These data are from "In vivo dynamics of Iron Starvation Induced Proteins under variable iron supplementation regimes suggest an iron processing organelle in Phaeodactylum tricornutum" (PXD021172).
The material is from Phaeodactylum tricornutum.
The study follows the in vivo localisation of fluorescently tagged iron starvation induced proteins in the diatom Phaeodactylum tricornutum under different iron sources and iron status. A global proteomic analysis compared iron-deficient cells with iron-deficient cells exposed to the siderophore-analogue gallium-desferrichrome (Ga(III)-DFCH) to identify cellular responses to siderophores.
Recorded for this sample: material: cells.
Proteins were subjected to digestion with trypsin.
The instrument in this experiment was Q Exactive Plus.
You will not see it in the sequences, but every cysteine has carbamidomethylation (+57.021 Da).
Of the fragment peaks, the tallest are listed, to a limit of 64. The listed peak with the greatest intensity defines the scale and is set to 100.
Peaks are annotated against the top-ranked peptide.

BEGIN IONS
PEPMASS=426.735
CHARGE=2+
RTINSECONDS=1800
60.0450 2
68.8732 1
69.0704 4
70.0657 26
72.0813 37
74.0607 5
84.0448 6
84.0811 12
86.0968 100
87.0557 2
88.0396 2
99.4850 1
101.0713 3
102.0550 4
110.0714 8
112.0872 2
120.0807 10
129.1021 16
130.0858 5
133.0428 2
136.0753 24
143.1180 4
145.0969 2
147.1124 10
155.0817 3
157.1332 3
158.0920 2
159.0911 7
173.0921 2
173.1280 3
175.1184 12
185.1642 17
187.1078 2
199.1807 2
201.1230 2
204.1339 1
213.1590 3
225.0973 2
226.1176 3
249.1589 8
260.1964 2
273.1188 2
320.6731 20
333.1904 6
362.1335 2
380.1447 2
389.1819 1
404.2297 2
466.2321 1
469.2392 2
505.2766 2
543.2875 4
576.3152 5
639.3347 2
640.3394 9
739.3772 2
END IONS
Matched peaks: 147.1124 is y1 +K, 333.1904 is y2 +W, 404.2297 is y3 +A, 505.2766 is y4 +T, 576.3152 is y5 +A, 739.3772 is y6 +Y, 129.1021 is y1-H2O, 130.0858 is y1-NH3, 249.1589 is a2, 145.0969 is internal AT-CO, 155.0817 is internal AT-H2O, 173.0921 is internal AT, 74.0607 is imm T, 84.0811 is imm K-NH3, 86.0968 is imm L/I, 136.0753 is imm Y, 159.0911 is imm W
Candidate: IYATAWK
Reliability: 0.99
Modifications: none; Matched intensity: 50%; Bond coverage: 6 of 6; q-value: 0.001; Source protein: Threonyl/alanyl tRNA synthetase SAD domain-containing protein (PTTT1_LOCUS43738, A0A8J9TD54); Location: 246-252; Protein's organism: Phaeodactylum tricornutum; Residues whose order the peaks leave open: none